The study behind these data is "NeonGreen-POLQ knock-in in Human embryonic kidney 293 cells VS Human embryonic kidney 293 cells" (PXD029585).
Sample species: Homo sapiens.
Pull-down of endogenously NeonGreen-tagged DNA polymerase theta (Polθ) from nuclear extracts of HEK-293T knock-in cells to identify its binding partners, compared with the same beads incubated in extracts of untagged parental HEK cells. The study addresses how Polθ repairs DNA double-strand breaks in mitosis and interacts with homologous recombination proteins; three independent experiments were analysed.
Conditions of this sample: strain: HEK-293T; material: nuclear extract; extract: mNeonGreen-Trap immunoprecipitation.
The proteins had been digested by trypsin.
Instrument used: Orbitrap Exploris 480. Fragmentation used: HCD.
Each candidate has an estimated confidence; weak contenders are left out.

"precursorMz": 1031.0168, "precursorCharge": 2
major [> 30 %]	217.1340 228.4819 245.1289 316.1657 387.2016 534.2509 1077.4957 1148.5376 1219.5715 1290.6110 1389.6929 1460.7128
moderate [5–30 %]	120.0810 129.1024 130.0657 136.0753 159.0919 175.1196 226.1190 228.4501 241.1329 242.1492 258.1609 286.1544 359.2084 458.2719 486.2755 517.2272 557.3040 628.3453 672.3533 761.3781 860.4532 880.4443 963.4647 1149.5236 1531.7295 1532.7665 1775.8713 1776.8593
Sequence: WVPFAAVAAANCVNIPMMR
How sure: very high, 99%
Competing matches: n/a
Mods: none
Elemental formula: C93H145N25O22S3
Theoretical neutral mass: 2060.0158 Da
Protein: Sideroflexin-2 (SFXN2, Q96NB2)
Stretches of unproven order: W1-V2, P3-A5, N14-I15, P16-M18
Ion assignments: 120.0810 (F immonium) | 159.0919 (W immonium) | 175.1196 (y1) | 217.1340 (int. PF-CO) | 242.1492 (int. AAV) | 245.1289 (int. PF) | 258.1609 (a2) | 286.1544 (b2) | 316.1657 (int. PFA) | 387.2016 (int. PFAA) | 517.2272 (y4-NH3) | 534.2509 (y4) | 557.3040 (int. PFAAVA) | 672.3533 (b6) | 761.3781 (y6) | 860.4532 (y7) | 963.4647 (y8) | 1077.4957 (y9) | 1148.5376 (y10) | 1219.5715 (y11) | 1290.6110 (y12) | 1389.6929 (y13) | 1460.7128 (y14) | 1775.8713 (y17)